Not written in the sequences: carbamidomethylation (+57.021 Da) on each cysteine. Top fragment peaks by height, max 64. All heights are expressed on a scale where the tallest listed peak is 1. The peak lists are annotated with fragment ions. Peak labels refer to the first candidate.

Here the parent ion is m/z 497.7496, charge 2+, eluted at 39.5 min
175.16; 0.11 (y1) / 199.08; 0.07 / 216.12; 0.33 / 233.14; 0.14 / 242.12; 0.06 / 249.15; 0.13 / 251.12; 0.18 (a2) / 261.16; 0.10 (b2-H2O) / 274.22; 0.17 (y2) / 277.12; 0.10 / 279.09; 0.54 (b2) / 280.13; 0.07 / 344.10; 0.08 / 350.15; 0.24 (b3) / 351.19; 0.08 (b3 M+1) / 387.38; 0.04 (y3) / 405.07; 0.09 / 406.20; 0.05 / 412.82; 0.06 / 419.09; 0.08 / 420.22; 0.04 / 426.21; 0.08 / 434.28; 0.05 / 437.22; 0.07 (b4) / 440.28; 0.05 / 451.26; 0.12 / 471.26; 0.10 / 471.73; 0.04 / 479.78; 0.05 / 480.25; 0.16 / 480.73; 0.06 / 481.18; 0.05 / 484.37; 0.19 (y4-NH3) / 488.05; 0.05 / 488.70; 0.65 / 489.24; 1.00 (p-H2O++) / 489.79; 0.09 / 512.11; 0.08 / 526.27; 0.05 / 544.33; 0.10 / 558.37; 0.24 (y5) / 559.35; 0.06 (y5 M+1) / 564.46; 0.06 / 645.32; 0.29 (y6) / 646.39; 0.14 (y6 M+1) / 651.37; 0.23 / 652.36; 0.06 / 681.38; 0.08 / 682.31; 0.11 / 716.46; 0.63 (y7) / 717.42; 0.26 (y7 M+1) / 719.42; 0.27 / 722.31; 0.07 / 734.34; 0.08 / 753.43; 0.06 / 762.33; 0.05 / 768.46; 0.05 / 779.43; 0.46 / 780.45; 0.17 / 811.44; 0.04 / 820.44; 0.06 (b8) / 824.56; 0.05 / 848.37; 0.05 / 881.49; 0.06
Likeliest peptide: YDASGNLVR (firm, 99%)
Mods: none
Chemical formula: C42H67N13O15
Mass error: -3.3 ppm
Matched intensity: 47%
Protein: Dihydrolipoamide acetyltransferase component of pyruvate dehydrogenase complex (AB1Y20_007588, A0AB34IVB1)
Location: 515-523
Taxon: Prymnesium parvum
Observed mass: 993.485 Da
Order not shown by the fragments: Y1-D2, G5-N6

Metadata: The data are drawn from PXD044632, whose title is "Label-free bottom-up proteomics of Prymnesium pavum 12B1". This sample is of Prymnesium parvum origin. Enzymatic digestion was performed using trypsin. Instrument: Orbitrap Fusion; fragmentation: CID. Fragments were measured at unit resolution, so match them within 0.5 m/z.